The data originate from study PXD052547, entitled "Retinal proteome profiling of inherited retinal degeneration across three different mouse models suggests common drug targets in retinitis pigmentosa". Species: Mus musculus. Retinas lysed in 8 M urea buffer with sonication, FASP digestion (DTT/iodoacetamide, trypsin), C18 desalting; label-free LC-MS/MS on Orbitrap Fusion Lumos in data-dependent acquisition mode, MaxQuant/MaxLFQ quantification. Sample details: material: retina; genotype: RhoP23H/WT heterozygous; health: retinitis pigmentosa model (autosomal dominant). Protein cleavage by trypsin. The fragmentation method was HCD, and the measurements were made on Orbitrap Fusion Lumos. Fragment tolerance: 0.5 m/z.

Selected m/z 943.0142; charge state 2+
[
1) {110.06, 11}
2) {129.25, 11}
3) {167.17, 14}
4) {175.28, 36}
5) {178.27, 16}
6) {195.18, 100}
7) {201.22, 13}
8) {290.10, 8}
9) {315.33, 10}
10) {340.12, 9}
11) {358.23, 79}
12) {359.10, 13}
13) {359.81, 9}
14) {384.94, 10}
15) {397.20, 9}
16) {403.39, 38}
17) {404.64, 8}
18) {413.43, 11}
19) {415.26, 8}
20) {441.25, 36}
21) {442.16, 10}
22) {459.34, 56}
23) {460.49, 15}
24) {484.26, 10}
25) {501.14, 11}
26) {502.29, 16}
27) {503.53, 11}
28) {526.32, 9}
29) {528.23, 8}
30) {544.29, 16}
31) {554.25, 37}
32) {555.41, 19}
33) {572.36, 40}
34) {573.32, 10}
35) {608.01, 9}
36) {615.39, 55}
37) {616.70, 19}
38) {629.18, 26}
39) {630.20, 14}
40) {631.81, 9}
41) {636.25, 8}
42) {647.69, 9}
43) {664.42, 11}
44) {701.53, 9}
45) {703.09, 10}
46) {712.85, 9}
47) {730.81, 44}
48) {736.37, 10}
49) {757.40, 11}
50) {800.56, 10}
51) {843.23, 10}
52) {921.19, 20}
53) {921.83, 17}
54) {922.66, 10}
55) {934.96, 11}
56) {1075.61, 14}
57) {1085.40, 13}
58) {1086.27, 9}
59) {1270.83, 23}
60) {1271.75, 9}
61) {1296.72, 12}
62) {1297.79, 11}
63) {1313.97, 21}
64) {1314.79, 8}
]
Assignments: 175.28 y1 | 290.10 y2 | 403.39 y3 | 502.29 y4 | 615.39 y5 | 730.81 y6 | 1313.97 y11 | 195.18 b2 | 358.23 b3 | 459.34 b4 | 572.36 b5 | 800.56 b7 | 1270.83 b11 | 1296.72 y11-NH3 | 340.12 b3-H2O | 441.25 b4-H2O | 554.25 b5-H2O | 167.17 a2 | 544.29 a5 | 629.18 y10++ or b6 | 110.06 imm H | 359.10 b3 13C | 442.16 b4-H2O 13C | 460.49 b4 13C | 573.32 b5 13C | 1271.75 b11 13C | 1297.79 y11-NH3 13C | 1314.79 y11 13C
Likeliest peptide: GHYTIGK[Carbamyl]EIIDLVLDR (fairly high)
PTMs: carbamylation on K7; Chemical formula: C84H137N23O26; Calculated monoisotopic mass: 1884.0105 Da; Precursor error: +1.8 ppm; Intensity explained: 65%; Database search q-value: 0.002; Measured neutral mass: 1884.014 Da